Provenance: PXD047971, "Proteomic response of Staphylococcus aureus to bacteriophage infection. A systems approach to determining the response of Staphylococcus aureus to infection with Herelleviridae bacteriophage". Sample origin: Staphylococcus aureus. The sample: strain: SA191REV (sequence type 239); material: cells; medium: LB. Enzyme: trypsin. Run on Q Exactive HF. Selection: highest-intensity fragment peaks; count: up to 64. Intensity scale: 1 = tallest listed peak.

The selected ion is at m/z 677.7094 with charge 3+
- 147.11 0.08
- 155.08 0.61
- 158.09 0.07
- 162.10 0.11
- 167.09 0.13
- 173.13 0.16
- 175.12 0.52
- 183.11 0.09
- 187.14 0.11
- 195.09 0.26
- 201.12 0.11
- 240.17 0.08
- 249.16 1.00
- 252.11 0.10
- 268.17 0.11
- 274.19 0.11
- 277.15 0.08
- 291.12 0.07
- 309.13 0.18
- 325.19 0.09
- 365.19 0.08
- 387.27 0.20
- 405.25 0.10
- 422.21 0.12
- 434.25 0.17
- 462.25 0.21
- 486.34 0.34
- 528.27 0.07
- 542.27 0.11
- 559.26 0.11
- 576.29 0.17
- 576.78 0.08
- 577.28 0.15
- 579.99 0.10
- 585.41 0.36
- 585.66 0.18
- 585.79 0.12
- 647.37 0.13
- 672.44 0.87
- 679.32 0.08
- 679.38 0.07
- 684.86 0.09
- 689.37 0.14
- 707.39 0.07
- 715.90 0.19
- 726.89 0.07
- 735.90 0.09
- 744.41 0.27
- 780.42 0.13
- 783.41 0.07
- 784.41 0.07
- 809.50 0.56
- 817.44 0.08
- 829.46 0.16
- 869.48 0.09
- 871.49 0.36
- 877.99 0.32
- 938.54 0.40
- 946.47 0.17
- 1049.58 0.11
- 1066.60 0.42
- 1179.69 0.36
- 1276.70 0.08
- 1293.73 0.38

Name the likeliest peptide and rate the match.
  YIPGIGHNLQEHSVVLVR [confident]

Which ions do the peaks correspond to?
155.08  int PG
158.09  y1-17
167.09  int GH-28
175.12  y1
195.09  int GH
249.16  a2
252.11  int HN
268.17  int IPG
274.19  y2
277.15  b2
309.13  int GHN
325.19  int PGIG
365.19  int HNL
387.27  y3
405.25  y7(2+)
422.21  int IGHN
462.25  int PGIGH
486.34  y4
576.29  int PGIGHN
585.41  y5
585.66  y16(3+)
647.37  y11(2+)
672.44  y6
707.39  y12-17(2+)
715.90  y12(2+)
735.90  y13-17(2+)
744.41  y13(2+)
809.50  y7
829.46  y15(2+)
869.48  y16-17(2+)
877.99  y16(2+)
938.54  y8
1049.58  y9-17
1066.60  y9
1179.69  y10
1276.70  y11-17
1293.73  y11